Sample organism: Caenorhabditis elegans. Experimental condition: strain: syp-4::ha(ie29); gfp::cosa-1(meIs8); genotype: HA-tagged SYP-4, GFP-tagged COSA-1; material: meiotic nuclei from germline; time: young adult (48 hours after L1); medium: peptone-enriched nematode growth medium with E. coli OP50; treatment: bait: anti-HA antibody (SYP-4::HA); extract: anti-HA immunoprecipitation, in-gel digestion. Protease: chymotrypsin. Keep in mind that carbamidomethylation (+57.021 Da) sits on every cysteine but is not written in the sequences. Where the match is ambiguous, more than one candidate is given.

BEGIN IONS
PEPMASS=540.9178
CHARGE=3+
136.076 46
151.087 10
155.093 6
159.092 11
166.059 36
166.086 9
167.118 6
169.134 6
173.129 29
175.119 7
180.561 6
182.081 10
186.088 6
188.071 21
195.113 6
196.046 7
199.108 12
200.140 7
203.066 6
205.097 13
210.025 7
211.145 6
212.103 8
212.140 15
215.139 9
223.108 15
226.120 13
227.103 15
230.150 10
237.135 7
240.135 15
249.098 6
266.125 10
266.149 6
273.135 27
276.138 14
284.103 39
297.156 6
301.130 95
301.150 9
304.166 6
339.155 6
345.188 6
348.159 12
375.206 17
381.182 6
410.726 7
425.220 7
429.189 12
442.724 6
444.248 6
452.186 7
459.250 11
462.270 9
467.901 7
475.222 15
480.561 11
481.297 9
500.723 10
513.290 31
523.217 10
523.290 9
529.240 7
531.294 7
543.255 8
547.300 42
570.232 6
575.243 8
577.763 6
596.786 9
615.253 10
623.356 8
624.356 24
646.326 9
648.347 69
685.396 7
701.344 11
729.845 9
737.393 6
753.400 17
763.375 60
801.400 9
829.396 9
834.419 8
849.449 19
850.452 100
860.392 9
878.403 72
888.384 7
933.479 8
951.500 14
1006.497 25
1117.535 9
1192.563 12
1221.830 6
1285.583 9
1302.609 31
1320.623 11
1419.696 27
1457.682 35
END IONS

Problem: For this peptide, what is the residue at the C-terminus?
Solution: Tryptophan (W).

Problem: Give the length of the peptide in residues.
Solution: Its length is 13 residues.

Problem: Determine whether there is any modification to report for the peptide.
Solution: No, nothing to report.

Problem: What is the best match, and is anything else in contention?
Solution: YHQGEKDDTSRVW
ID confidence: 99%

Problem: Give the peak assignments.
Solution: 205.10 is y1 | 304.17 is y2 | 547.30 is y4 | 648.35 is y5 | 763.38 is y6 | 878.40 is y7 | 1006.50 is y8 | 1192.56 is y10 | 596.79 is y10^2+ | 1320.62 is y11 | 1457.68 is y12 | 301.13 is b2 | 429.19 is b3 | 615.25 is b5 | 860.39 is y7-H2O | 1117.54 is y9-H2O | 1302.61 is y11-H2O | 273.14 is a2 | 345.19 is internal TSR | 136.08 is imm. Y | 159.09 is imm. W

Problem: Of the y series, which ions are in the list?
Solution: y1, y2, y4, y5, y6, y7, y8, y10, y11 and y12.

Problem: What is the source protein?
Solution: Probable cytosolic iron-sulfur protein assembly protein CIAO1 homolog (Y18D10A.9, Q9XW12), residues 9 to 21.

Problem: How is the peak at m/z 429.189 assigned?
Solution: Identity of m/z 429.189: b3 - the first 3 residues (YHQ), charge 1+.

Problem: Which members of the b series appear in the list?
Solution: b2, b3 and b5.